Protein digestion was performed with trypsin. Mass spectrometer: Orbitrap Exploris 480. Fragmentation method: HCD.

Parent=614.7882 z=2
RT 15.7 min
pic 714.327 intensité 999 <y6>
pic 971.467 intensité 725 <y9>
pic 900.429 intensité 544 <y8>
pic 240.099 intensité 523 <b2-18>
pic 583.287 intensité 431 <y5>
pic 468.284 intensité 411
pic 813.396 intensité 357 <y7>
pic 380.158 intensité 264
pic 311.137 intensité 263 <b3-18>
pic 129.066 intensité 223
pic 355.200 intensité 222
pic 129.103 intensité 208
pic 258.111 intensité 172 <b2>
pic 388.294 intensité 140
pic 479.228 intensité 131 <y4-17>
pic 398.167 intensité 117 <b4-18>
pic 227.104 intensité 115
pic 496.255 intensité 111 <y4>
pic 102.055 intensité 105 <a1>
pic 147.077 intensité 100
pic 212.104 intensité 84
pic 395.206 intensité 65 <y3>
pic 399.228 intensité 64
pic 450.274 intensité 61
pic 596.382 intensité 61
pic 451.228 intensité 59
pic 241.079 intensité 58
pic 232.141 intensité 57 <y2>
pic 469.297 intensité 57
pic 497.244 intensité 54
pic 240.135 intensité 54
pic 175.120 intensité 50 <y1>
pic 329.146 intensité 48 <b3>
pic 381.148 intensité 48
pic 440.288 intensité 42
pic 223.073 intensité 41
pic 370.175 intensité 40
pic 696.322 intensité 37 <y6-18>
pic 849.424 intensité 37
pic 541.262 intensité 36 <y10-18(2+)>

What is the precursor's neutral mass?
1227.562 Da, obtained as 2 × (m/z − 1.00728).

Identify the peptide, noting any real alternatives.
EQASVMSTYGR, very strong

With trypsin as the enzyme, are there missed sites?
Missed sites: 0.